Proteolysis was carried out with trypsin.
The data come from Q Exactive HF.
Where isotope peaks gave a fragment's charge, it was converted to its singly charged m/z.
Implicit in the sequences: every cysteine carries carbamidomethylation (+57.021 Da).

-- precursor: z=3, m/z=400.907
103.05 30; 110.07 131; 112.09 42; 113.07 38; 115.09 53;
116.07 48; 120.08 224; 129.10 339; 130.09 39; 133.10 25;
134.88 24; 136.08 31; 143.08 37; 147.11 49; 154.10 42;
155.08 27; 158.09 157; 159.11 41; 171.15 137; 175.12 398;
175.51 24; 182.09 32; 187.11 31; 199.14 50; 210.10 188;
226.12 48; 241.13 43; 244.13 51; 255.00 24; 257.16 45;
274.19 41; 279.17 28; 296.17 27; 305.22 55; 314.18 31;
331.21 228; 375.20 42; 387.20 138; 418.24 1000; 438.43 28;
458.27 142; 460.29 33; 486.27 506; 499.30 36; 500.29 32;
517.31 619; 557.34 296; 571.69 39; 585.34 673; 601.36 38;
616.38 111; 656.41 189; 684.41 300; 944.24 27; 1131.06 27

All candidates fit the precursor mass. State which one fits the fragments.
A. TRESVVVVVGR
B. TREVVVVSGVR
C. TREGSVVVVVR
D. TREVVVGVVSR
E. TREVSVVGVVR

TREVVVVSGVR (B). Compare the matched b and y ions: 3 for A, 10 for B, 3 for C, 8 for D and 4 for E.

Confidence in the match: 99%
Identified fragments: {"175.12": "y1+", "274.19": "y2+", "331.21": "y3+", "418.24": "y4+", "517.31": "y5+", "616.38": "y6+", "387.20": "b3+", "486.27": "b4+", "585.34": "b5+", "684.41": "b6+", "158.09": "y1-NH3+", "257.16": "y2-NH3+", "314.18": "y3-NH3+", "499.30": "y5-H2O+", "500.29": "y5-NH3+", "241.13": "b2-NH3+", "458.27": "a4+", "557.34": "a5+", "656.41": "a6+", "159.11": "int. VS-CO", "171.15": "int. VV-CO", "187.11": "int. VS", "199.14": "int. VV", "226.12": "int. VSG-H2O", "244.13": "int. VSG", "112.09": "R-NH3 immonium"}